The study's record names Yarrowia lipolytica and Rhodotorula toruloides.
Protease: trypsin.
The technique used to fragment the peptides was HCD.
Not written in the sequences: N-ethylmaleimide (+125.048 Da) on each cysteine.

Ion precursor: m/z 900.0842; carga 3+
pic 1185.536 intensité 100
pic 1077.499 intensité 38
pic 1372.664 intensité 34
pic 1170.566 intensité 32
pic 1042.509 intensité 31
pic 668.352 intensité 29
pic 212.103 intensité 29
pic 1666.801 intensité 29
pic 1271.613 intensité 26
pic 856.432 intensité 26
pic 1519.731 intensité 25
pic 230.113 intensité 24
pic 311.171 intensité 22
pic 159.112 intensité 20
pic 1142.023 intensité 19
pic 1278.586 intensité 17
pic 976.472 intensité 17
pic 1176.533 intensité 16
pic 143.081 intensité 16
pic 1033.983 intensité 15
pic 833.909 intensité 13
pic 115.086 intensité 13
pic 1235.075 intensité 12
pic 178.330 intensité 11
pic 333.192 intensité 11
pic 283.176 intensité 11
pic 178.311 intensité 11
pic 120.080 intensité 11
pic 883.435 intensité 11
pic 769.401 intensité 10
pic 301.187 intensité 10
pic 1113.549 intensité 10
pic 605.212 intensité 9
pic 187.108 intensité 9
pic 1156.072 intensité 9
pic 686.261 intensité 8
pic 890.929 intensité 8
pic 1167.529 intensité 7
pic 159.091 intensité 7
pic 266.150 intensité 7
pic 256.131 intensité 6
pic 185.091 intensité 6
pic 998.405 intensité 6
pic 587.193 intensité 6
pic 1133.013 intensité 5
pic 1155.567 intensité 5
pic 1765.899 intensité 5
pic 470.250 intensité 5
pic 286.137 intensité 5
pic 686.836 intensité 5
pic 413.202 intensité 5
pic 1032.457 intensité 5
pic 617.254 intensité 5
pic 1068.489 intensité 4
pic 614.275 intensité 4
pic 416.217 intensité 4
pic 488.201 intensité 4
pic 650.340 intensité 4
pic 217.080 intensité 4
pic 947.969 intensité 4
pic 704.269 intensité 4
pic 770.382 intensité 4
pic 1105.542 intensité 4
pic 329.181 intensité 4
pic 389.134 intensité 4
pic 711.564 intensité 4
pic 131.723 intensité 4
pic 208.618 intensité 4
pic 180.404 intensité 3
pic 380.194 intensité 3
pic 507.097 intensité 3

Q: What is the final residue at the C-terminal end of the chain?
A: K (lysine).

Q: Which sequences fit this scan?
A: AASVSESDGEVFFTTGAWSTPTHWK
Certainty: high, 99%

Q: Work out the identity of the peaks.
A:
m/z 1185.536: y21^2
m/z 1077.499: y19^2
m/z 1372.664: y12
m/z 1170.566: y10
m/z 1042.509: y8
m/z 668.352: y5
m/z 212.103: b3-18
m/z 1666.801: y14
m/z 1271.613: y11
m/z 856.432: y7
m/z 1519.731: y13
m/z 230.113: b3
m/z 311.171: b4-18
m/z 159.112: int(SV-28)
m/z 1142.023: y20^2
m/z 1278.586: y23^2
m/z 976.472: y17^2
m/z 1176.533: y21-18^2
m/z 143.081: b2
m/z 1033.983: y18^2
m/z 833.909: y14^2
m/z 115.086: a2
m/z 1235.075: y22^2
m/z 333.192: y2
m/z 120.080: imm(F)
m/z 883.435: y15^2
m/z 769.401: y6
m/z 301.187: a4
m/z 1113.549: y9
m/z 187.108: int(SV)
m/z 159.091: imm(W)
m/z 1133.013: y20-18^2
m/z 470.250: y3
m/z 686.836: y12^2
m/z 1032.457: b11
m/z 1068.489: y19-18^2
m/z 614.275: b7-18
m/z 416.217: b5
m/z 650.340: y5-18
m/z 217.080: int(SE)
m/z 947.969: y16^2
m/z 329.181: b4

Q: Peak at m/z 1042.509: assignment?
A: Assignment for m/z 1042.509: y8, i.e. the last 8 residues (WSTPTHWK), charge 1+.

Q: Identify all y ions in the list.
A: y2, y3, y5, y6, y7, y8, y9, y10, y11, y12, y13, y14, y15, y16, y17, y18, y19, y20, y21, y22 and y23.

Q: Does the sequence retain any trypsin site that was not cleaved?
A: None were missed.

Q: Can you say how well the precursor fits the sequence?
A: Computed m/z 900.0855, giving -1.5 ppm error.